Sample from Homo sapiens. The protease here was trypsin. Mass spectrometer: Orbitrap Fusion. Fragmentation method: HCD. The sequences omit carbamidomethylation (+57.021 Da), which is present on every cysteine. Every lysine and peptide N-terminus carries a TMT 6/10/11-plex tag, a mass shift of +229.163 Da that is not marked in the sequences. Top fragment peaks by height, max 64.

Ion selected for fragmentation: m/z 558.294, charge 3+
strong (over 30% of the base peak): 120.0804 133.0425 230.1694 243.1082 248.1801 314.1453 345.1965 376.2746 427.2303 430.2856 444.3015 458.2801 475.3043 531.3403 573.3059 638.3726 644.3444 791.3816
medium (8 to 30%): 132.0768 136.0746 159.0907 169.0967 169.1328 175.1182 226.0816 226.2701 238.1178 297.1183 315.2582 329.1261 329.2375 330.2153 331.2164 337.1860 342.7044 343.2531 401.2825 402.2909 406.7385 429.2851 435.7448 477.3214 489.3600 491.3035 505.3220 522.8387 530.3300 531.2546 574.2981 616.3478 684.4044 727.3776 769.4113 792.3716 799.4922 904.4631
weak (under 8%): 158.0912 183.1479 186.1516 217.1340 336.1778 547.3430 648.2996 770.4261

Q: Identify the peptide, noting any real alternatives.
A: VEDAM(ox)LMFDK, probability 0.99

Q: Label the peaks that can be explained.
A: [(120.0804, "imm. F"), (230.1694, "intact tag"), (329.2375, "b1"), (376.2746, "y1"), (430.2856, "a2"), (458.2801, "b2"), (491.3035, "y2"), (573.3059, "b3"), (616.3478, "a4"), (638.3726, "y3"), (644.3444, "b4"), (727.3776, "b5-64"), (769.4113, "y4"), (791.3816, "b5"), (904.4631, "b6")]